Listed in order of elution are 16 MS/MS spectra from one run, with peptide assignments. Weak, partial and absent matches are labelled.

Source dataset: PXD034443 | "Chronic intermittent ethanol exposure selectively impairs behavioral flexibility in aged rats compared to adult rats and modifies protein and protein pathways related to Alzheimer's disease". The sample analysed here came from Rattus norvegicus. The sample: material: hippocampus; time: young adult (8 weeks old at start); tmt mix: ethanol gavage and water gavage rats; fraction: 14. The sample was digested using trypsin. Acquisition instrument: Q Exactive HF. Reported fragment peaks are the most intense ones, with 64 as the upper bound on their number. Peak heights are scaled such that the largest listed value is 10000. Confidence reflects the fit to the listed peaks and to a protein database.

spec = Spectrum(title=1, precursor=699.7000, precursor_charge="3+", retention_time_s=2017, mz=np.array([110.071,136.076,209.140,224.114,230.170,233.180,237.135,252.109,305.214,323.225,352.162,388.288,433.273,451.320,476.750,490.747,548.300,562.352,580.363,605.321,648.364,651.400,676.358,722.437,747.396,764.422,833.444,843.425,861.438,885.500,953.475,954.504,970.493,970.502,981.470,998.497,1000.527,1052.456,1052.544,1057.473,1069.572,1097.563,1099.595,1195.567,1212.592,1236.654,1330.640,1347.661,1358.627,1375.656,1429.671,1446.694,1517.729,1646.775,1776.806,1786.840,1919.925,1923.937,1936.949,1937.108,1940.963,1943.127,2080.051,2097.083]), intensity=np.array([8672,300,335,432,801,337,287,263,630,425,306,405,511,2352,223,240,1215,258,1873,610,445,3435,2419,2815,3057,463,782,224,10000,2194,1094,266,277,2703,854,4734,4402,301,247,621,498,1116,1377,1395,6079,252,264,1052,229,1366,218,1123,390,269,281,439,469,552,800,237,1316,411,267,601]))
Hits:
1. (+304.21)-QN(+0.98)GAANHVDYAAEK(+304.21) (prob. 0.99)
Mods: a TMTpro tag on the N-terminus, deamidation on N2 and a TMTpro tag on K14
From protein: Sodium/potassium/calcium exchanger 2 (Slc24a2, O54701)
Protein's organism: Rattus norvegicus
Observed mass: 2096.078 Da
Residues whose order the peaks leave open: none
Explained peaks:
- 110.071: imm(H)
- 136.076: imm(Y)
- 209.140: HV-CO internal
- 224.114: NH-CO internal
- 237.135: HV internal
- 252.109: NH internal
- 305.214: cleaved tag
- 352.162: HVD internal
- 433.273: b1
- 451.320: y1
- 490.747: b7-H2O(2+)
- 548.300: b2
- 562.352: y2-H2O
- 580.363: y2
- 605.321: b3
- 648.364: a4
- 651.400: y3
- 676.358: b4
- 722.437: y4
- 747.396: b5
- 833.444: a6
- 843.425: b6-H2O
- 861.438: b6
- 885.500: y5
- 970.502: a7
- 981.470: b7-NH3
- 998.497: b7
- 1000.527: y6
- 1069.572: a8
- 1097.563: b8
- 1099.595: y7
- 1195.567: b9-NH3
- 1212.592: b9
- 1236.654: y8
- 1347.661: a10
- 1358.627: b10-NH3
- 1375.656: b10
- 1429.671: b11-NH3
- 1446.694: b11
- 1517.729: b12
- 1646.775: b13
- 2097.083: parent

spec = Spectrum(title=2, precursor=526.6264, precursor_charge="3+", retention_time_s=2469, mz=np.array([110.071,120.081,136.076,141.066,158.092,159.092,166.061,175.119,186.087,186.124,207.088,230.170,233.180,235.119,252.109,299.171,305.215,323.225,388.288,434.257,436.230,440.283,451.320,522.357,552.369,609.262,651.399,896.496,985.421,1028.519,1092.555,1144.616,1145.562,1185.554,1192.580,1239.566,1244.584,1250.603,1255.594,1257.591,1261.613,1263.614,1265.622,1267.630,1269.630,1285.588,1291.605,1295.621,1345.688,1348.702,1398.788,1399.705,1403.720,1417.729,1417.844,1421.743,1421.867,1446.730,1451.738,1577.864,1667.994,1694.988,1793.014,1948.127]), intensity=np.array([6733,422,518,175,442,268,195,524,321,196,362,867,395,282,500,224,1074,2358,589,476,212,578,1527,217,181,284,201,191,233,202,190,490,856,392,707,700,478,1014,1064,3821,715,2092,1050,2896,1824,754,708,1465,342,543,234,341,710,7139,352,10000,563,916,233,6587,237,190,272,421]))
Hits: no reliable match
Observed mass: 1576.857 Da

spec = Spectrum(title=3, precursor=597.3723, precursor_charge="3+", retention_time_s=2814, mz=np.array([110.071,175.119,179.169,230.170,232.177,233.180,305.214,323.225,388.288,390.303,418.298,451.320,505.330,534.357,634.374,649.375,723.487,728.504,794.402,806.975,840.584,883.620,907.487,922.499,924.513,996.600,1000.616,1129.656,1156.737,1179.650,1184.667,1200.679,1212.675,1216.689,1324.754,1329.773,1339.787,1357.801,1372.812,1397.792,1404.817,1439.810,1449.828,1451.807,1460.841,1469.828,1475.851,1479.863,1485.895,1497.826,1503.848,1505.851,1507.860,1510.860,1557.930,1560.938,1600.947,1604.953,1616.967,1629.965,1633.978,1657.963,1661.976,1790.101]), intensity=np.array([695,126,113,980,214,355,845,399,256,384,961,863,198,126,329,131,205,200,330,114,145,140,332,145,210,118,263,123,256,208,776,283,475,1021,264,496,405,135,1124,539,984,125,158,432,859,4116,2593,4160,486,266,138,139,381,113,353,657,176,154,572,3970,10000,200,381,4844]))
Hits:
1. (+304.21)-ISEC(+57.02)LK(+304.21)K(+304.21) (prob. 0.85)
Mods: a TMTpro tag on the N-terminus, carbamidomethylation on C4, a TMTpro tag on K6 and a TMTpro tag on K7
Observed mass: 1789.095 Da
Specificity: one end was not made by the enzyme
Residues whose order the peaks leave open: none
Explained peaks:
- 305.214: cleaved tag
- 390.303: a1
- 418.298: b1
- 451.320: y1
- 505.330: b2
- 634.374: b3
- 794.402: b4
- 883.620: y2
- 907.487: b5
- 1156.737: y4
- 1339.787: b6
- 1372.812: y6
- 1790.101: parent

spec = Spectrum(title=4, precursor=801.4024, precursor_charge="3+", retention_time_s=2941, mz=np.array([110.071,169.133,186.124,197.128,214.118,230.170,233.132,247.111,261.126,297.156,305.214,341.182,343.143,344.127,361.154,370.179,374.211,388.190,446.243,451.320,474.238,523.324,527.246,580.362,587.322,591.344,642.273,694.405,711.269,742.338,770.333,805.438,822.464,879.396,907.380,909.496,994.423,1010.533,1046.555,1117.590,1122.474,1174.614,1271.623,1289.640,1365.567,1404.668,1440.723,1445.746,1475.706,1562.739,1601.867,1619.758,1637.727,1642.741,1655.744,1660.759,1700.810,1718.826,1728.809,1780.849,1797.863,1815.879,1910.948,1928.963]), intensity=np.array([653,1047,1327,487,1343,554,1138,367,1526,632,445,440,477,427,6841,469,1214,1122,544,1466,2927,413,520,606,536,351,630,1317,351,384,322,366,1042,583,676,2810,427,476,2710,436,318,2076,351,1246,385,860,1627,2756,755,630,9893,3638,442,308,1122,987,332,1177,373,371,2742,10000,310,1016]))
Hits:
1. NVM(+15.99)LLPVGSADDGAHSQNEK(+304.21) (prob. 0.99)
Mods: oxidation on M3 and a TMTpro tag on K20
Observed mass: 2401.185 Da
Residues whose order the peaks leave open: N1-V2
Explained peaks:
- 110.071: imm(H)
- 169.133: PV-CO internal
- 186.124: a2
- 197.128: PV internal
- 214.118: b2
- 233.132: M(+15.99)L-CO internal
- 247.111: VM(+15.99) internal
- 261.126: M(+15.99)L internal
- 297.156: b3-CH4SO
- 305.214: cleaved tag
- 341.182: PVGS internal
- 343.143: b3-H2O
- 344.127: b3-NH3
- 361.154: b3
- 374.211: M(+15.99)LL internal
- 446.243: y5-H2O(2+)
- 451.320: y1
- 474.238: b4
- 523.324: b5-CH4SO
- 527.246: PVGSAD internal
- 580.362: y2
- 587.322: b5
- 694.405: y3
- 805.438: y4-NH3
- 822.464: y4
- 909.496: y5
- 1046.555: y6
- 1117.590: y7
- 1174.614: y8
- 1271.623: y9-H2O
- 1289.640: y9
- 1404.668: y10
- 1475.706: y11
- 1562.739: y12
- 1619.758: y13
- 1700.810: y14-H2O
- 1718.826: y14
- 1797.863: y15-H2O
- 1815.879: y15
- 1910.948: y16-H2O
- 1928.963: y16

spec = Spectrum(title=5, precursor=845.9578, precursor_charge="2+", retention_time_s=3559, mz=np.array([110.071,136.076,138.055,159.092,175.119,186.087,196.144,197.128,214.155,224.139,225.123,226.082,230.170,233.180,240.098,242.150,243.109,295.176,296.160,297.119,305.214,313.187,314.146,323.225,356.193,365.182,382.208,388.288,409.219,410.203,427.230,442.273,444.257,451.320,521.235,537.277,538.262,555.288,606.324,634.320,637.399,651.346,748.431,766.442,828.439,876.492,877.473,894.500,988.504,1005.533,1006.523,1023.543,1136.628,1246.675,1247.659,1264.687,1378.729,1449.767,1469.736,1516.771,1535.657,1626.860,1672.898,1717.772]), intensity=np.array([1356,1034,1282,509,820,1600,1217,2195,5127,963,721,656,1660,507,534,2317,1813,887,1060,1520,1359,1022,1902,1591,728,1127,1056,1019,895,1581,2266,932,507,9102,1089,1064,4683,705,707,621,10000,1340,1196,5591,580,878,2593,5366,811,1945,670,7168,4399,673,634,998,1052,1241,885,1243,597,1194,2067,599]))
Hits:
1. QIANQLEQEWK(+304.21) (prob. 0.99)
Mods: a TMTpro tag on K11
From protein: Triple functional domain protein (Trio, F1M0Z1)
Protein's organism: Rattus norvegicus
Observed mass: 1689.901 Da
Residues whose order the peaks leave open: Q1-I2
Explained peaks:
- 159.092: imm(W)
- 186.087: AN internal
- 214.155: a2
- 224.139: b2-H2O
- 225.123: b2-NH3
- 242.150: b2
- 243.109: NQ internal
- 295.176: b3-H2O
- 296.160: b3-NH3
- 305.214: cleaved tag
- 313.187: b3
- 314.146: ANQ internal
- 356.193: NQL internal
- 409.219: b4-H2O
- 410.203: b4-NH3
- 427.230: b4
- 451.320: y1
- 537.277: b5-H2O
- 538.262: b5-NH3
- 555.288: b5
- 637.399: y2
- 651.346: b6-NH3
- 748.431: y3-H2O
- 766.442: y3
- 876.492: y4-H2O
- 877.473: y4-NH3
- 894.500: y4
- 1005.533: y5-H2O
- 1006.523: y5-NH3
- 1023.543: y5
- 1136.628: y6
- 1246.675: y7-H2O
- 1247.659: y7-NH3
- 1264.687: y7
- 1378.729: y8
- 1449.767: y9

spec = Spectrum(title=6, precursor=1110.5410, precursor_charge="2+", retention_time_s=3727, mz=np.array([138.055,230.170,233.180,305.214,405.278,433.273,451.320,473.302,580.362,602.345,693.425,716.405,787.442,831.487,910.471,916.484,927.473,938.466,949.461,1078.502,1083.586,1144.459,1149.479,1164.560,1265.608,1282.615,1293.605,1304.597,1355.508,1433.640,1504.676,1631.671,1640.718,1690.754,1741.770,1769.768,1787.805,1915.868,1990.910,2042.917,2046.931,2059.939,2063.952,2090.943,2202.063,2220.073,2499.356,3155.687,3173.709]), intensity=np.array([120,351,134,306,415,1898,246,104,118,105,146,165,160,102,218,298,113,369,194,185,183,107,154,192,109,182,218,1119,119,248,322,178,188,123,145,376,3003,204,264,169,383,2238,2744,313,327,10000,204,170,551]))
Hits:
1. (+304.21)-QPWAEPEEMSEEK(+304.21) with a sodium ion in place of a proton (+21.982 Da) (unlocalised) (prob. 0.90)
From protein: Vesicular glutamate transporter 1 (Slc17a7, Q62634)
Protein's organism: Rattus norvegicus
Observed mass: 2219.067 Da
Explained peaks:
- 305.214: cleaved tag
- 405.278: a1
- 433.273: b1
- 451.320: y1
- 580.362: y2
- 716.405: b3
- 787.442: b4
- 916.484: b5
- 927.473: y5
- 1164.560: b7
- 1265.608: a8
- 1293.605: b8
- 1304.597: y8
- 1433.640: y9
- 1504.676: y10
- 1640.718: b11
- 1690.754: y11
- 1741.770: a12
- 1769.768: b12
- 1787.805: y12
- 2220.073: parent

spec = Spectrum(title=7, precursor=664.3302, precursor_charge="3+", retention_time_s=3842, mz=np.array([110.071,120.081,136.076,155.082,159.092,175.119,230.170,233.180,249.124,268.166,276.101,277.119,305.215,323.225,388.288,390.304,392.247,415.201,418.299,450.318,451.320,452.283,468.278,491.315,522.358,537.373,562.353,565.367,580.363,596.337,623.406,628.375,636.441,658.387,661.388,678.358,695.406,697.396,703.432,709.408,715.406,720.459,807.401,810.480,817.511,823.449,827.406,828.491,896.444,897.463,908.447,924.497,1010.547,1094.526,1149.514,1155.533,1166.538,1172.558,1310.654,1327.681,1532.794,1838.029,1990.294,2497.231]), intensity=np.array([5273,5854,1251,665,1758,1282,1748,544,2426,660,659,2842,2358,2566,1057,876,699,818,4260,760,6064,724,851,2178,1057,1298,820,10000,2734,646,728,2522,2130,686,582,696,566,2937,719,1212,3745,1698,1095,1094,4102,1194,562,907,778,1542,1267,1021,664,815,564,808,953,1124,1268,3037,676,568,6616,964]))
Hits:
1. (+304.21)-LGLDSEEDYYTPQR via the M+1 peak (prob. 0.45)
2. (+304.21)-YQNGEWTEEQVFR via the M+1 peak (prob. 0.30)
More than one peptide fits the precursor and some of the fragments.
Observed mass: 1989.969 Da (M+1 peak)
Explained peaks under the best match:
- 136.076: imm(Y)
- 175.119: y1
- 305.215: cleaved tag
- 390.304: a1
- 418.299: b1
- 703.432: b4
- 827.406: y6

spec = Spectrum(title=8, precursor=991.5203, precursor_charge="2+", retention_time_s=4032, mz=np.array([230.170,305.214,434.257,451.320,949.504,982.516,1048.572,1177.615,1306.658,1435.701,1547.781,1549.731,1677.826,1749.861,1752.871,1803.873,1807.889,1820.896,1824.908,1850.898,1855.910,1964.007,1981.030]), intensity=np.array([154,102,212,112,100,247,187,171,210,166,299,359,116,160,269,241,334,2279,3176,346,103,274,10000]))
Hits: not identified
Observed mass: 1981.026 Da

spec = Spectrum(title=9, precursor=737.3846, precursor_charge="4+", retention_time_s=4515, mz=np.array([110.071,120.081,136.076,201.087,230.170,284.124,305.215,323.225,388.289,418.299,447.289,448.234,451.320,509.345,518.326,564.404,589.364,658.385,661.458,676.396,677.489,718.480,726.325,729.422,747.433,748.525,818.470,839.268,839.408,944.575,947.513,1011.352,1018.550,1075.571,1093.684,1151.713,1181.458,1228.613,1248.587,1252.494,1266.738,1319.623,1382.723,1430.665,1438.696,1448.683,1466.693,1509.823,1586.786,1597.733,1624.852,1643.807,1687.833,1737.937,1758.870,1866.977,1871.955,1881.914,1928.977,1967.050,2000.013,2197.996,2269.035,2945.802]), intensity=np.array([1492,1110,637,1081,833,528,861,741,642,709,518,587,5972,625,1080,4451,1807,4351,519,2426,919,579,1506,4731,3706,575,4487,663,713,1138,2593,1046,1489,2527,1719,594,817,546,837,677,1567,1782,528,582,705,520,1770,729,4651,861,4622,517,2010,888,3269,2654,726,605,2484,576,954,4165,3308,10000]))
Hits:
1. (+304.21)-AAAASAAEAGIATPGTEDSDDALLK(+304.21) with a sodium ion in place of a proton (+21.982 Da) (unlocalised) (prob. 0.90)
From protein: 26S proteasome non-ATPase regulatory subunit 4 (Psmd4, Q9ESH1)
Protein's organism: Rattus norvegicus
Observed mass: 2945.509 Da
Explained peaks:
- 201.087: AE internal
- 305.215: cleaved tag
- 447.289: b2
- 451.320: y1
- 518.326: b3
- 564.404: y2
- 589.364: b4
- 658.385: b5-H2O
- 676.396: b5
- 677.489: y3
- 729.422: b6-H2O
- 747.433: b6
- 748.525: y4
- 818.470: b7
- 947.513: b8
- 1018.550: b9
- 1075.571: b10
- 1586.786: y12
- 1687.833: y13
- 1758.870: y14
- 1871.955: y15
- 1881.914: b18
- 1928.977: y16
- 2000.013: y17

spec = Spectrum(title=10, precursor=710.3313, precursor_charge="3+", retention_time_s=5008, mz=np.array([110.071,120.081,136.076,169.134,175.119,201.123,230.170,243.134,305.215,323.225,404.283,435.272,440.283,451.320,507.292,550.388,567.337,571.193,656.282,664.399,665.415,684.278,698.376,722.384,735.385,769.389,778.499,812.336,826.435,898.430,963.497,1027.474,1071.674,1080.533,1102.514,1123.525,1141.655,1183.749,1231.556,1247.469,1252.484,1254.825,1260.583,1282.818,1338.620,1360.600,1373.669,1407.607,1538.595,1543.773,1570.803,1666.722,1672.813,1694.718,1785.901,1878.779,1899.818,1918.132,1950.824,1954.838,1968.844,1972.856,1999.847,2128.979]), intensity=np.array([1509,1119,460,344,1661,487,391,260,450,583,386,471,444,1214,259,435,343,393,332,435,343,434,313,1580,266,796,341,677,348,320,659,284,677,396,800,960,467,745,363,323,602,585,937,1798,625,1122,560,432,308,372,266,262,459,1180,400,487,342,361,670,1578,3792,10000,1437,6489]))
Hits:
1. (+304.21)-MAFDEEVGSDSAELFR and a sodium ion in place of a proton (+21.982 Da), position not fixed by the fragments (prob. 0.40)
Observed mass: 2127.972 Da
Explained peaks:
- 120.081: imm(F)
- 175.119: y1
- 305.215: cleaved tag
- 435.272: y3
- 507.292: b2
- 722.384: y6
- 769.389: b4
- 898.430: b5
- 1080.533: y10
- 1231.556: y11
- 1360.600: y12
- 1407.607: b10
- 1666.722: a13
- 1694.718: b13
- 2128.979: parent

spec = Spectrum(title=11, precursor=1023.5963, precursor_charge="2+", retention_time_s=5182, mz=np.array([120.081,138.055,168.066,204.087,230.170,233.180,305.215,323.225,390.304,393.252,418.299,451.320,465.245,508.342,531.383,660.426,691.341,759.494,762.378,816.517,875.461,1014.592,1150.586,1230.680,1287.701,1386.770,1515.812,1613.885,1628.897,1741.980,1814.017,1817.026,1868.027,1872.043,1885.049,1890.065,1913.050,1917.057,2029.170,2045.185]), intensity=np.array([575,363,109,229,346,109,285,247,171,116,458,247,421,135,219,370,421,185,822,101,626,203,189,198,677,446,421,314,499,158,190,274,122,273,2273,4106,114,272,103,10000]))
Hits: none found
Observed mass: 2045.178 Da

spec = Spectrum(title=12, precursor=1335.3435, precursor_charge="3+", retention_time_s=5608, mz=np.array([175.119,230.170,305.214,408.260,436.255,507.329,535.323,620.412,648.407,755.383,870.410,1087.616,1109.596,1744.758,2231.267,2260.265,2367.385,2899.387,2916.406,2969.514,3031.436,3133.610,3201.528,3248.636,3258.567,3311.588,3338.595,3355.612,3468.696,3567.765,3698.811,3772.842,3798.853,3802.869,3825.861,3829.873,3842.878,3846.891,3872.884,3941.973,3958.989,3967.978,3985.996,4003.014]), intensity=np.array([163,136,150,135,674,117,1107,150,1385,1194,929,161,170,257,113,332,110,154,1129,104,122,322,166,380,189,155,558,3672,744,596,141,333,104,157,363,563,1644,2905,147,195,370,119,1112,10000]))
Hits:
1. (+304.21)-MVIPGGIDVNTYLQK(+304.21)PSQGMTSADDFFQGTR, carrying a sodium ion in place of a proton (+21.982 Da) at an undetermined site (prob. 0.40)
Observed mass: 4003.009 Da
Explained peaks:
- 175.119: y1
- 305.214: cleaved tag
- 408.260: a1
- 436.255: b1
- 507.329: a2
- 535.323: b2
- 620.412: a3
- 648.407: b3
- 755.383: y6
- 870.410: y7
- 1109.596: b8
- 1744.758: y16
- 2260.265: b15
- 3338.595: y28-H2O
- 3829.873: b30

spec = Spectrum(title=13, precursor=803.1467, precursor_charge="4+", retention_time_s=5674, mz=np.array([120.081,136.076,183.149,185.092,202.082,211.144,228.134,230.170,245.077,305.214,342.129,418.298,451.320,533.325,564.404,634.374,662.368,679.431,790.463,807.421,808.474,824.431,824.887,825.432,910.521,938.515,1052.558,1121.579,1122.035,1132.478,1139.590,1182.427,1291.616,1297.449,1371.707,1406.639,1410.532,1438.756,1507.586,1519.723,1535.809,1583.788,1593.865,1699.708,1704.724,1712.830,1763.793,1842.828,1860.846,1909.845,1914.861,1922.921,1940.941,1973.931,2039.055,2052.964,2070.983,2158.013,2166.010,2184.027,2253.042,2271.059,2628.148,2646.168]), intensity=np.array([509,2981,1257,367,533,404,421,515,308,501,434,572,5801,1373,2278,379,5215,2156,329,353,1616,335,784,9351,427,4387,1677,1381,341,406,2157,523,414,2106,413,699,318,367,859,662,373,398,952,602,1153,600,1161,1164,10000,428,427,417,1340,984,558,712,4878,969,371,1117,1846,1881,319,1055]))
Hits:
1. (+304.21)-LDEYLNSPLPDEIDENSMEDIK(+304.21) plus a sodium ion in place of a proton (+21.982 Da), site not determined (prob. 0.90)
From protein: Chloride intracellular channel protein (Clic4, G3V8C4)
Protein's organism: Rattus norvegicus
Observed mass: 3208.558 Da
Explained peaks:
- 136.076: imm(Y)
- 183.149: PL-CO internal
- 185.092: SP internal
- 202.082: NS internal
- 211.144: PL internal
- 228.134: LN internal
- 245.077: DE internal
- 305.214: cleaved tag
- 418.298: b1
- 451.320: y1
- 533.325: b2
- 564.404: y2
- 634.374: a3
- 662.368: b3
- 679.431: y3
- 790.463: y4-H2O
- 807.421: b4-H2O
- 808.474: y4
- 825.432: b4
- 910.521: a5
- 938.515: b5
- 1052.558: b6
- 1121.579: b7-H2O
- 1139.590: b7
- 1583.788: b11
- 1712.830: b12
- 1763.793: y12
- 1842.828: y13-H2O
- 1860.846: y13
- 1922.921: b14-H2O
- 1940.941: b14
- 1973.931: y14
- 2052.964: b15-NH3
- 2070.983: y15
- 2158.013: y16
- 2166.010: b16-H2O
- 2184.027: b16
- 2253.042: b17-H2O
- 2271.059: b17
- 2628.148: b20-H2O
- 2646.168: b20

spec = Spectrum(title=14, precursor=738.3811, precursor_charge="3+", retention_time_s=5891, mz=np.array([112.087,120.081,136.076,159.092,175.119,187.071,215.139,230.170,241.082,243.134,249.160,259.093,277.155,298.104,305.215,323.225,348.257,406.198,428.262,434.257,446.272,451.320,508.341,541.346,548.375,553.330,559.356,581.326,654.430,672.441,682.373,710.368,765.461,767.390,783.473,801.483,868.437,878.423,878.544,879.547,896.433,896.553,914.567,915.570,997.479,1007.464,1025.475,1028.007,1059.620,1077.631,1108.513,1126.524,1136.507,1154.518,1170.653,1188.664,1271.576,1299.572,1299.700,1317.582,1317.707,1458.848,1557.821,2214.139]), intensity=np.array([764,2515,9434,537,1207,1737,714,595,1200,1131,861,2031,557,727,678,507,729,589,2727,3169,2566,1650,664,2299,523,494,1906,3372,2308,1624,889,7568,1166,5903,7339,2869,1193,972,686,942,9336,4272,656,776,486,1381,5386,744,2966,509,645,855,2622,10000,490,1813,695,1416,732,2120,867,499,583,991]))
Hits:
1. (+304.21)-EFEGEEEYLE(-18.01)ILGITR (prob. 0.60)
2. (+304.21)-EFEGEEEYLEILGIT(-18.01)R (prob. 0.25)
The fragments leave the site open.
From protein: Limbic system-associated membrane protein (Lsamp, Q62813)
Protein's organism: Rattus norvegicus
Observed mass: 2212.121 Da
Explained peaks under the best match:
- 112.087: imm(R-NH3)
- 120.081: imm(F)
- 136.076: imm(Y)
- 175.119: y1
- 187.071: EG internal
- 215.139: IT internal
- 241.082: EE-H2O internal
- 249.160: YL-CO internal
- 259.093: EE internal
- 277.155: YL internal
- 305.215: cleaved tag
- 406.198: EYL internal
- 428.262: y4-H2O
- 434.257: b1
- 446.272: y4
- 541.346: y5-H2O
- 553.330: a2
- 559.356: y5
- 581.326: b2
- 654.430: y6-H2O
- 672.441: y6
- 682.373: a3
- 710.368: b3
- 765.461: y7-H2O
- 767.390: b4
- 783.473: y7
- 868.437: a5
- 878.423: b5-H2O
- 878.544: y8-H2O
- 896.433: b5
- 896.553: y8
- 997.479: a6
- 1007.464: b6-H2O
- 1025.475: b6
- 1059.620: y9
- 1126.524: a7
- 1136.507: b7-H2O
- 1154.518: b7
- 1170.653: y10-H2O
- 1188.664: y10
- 1299.572: b8-H2O
- 1299.700: y11-H2O
- 1317.582: b8
- 1317.707: y11

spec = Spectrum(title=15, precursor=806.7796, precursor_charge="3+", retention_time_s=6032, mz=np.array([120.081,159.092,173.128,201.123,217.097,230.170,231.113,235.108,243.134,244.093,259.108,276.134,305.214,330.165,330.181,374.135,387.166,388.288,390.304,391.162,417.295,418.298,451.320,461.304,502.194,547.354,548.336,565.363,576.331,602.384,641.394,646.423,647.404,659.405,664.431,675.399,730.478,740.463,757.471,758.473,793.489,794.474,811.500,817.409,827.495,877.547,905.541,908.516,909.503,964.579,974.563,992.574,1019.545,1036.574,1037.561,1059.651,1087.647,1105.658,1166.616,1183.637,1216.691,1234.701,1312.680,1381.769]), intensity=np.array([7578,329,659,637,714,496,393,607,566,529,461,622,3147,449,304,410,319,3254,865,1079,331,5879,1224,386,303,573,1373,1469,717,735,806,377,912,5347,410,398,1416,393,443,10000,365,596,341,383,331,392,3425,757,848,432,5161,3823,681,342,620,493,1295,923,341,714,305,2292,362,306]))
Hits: no confident match
Observed mass: 2417.317 Da

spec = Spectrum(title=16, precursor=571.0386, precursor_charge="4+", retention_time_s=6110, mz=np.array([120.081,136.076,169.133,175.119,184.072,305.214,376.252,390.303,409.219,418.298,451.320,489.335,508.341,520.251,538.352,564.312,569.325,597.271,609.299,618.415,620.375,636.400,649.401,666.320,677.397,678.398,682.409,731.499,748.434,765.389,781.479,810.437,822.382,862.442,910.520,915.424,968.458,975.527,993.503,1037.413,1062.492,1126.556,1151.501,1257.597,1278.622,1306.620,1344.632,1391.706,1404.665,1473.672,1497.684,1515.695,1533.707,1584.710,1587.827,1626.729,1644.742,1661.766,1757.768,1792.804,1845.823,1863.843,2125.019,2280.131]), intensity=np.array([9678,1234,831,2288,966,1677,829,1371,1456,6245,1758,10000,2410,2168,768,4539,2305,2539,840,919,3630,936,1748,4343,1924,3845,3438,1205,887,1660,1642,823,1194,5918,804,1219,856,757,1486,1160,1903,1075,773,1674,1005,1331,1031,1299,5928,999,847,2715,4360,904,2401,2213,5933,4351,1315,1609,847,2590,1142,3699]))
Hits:
1. (+304.21)-LAMQEFMILPVGAESFR + a calcium ion in place of two protons (+37.947 Da) (site open) (prob. 0.90)
From protein: Gamma-enolase (Eno2, P07323)
Protein's organism: Rattus norvegicus
Observed mass: 2280.125 Da
Explained peaks:
- 120.081: imm(F)
- 175.119: y1
- 305.214: cleaved tag
- 390.303: a1
- 409.219: y3
- 418.298: b1
- 489.335: b2
- 520.251: y4-H2O
- 609.299: y5
- 620.375: b3
- 666.320: y6
- 748.434: b4
- 765.389: y7
- 822.382: y14-H2O(2+)
- 862.442: y8
- 915.424: b5
- 975.527: y9
- 1062.492: b6
- 1278.622: a8
- 1306.620: b8
- 1515.695: y13-H2O
- 1533.707: y13
- 1644.742: y14-NH3
- 1661.766: y14
- 1792.804: y15
- 1845.823: y16-H2O
- 1863.843: y16